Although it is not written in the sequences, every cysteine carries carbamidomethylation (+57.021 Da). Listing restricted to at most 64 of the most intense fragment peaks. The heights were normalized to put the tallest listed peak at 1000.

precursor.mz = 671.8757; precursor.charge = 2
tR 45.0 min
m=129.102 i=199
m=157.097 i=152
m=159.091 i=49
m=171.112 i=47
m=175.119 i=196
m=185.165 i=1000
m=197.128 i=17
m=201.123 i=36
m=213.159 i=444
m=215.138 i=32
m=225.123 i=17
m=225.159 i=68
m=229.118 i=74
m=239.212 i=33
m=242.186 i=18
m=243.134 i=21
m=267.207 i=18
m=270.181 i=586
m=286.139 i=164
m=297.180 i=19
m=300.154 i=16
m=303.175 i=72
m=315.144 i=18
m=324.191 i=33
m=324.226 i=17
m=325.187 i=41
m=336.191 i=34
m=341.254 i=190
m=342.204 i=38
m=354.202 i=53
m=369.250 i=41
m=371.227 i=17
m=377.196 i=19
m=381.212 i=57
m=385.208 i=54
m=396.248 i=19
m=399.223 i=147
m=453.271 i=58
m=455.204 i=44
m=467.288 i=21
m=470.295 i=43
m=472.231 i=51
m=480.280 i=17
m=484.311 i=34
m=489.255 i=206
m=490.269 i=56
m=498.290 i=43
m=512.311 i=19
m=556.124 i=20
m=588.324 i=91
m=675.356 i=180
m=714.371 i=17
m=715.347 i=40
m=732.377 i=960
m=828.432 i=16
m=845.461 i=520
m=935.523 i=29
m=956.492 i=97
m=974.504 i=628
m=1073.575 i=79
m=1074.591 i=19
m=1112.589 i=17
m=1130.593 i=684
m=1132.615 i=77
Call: VIGVELGSVWQR (high, 99%)
Theoretical neutral mass: 1341.7405 Da
Precursor mass error: -2.7 ppm
Intensity explained: 90%
Backbone bonds with an ion: 10 of 11
Species: Homo sapiens
Observed mass: 1341.737 Da
Residues the ladder does not order: V1-I2
Annotation: y1 (175.119), y2 (303.175), y3 (489.255), y4 (588.324), y5 (675.356), y6 (732.377), y7 (845.461), y8 (974.504), y9 (1073.575), y10 (1130.593), b2 (213.159), b3 (270.181), b4 (369.250), b5 (498.290), y3-17 (472.231), y6-18 (714.371), y6-17 (715.347), y7-17 (828.432), y8-18 (956.492), y10-18 (1112.589), b5-18 (480.280), a2 (185.165), a3 (242.186), a4 (341.254), a5 (470.295), internal GV-28 (129.102), internal GV (157.097), internal IG (171.112), internal VE-28 (201.123), internal EL-28 (215.138), internal EL-18 (225.123), internal VE (229.118), internal EL (243.134), internal GVE (286.139), internal ELG (300.154), internal WQ (315.144), internal VEL-18 (324.191), internal VEL (342.204), internal IGVE (399.223), Imm-W (159.091)

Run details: Sample from Homo sapiens. The spectra were recorded with HCD fragmentation.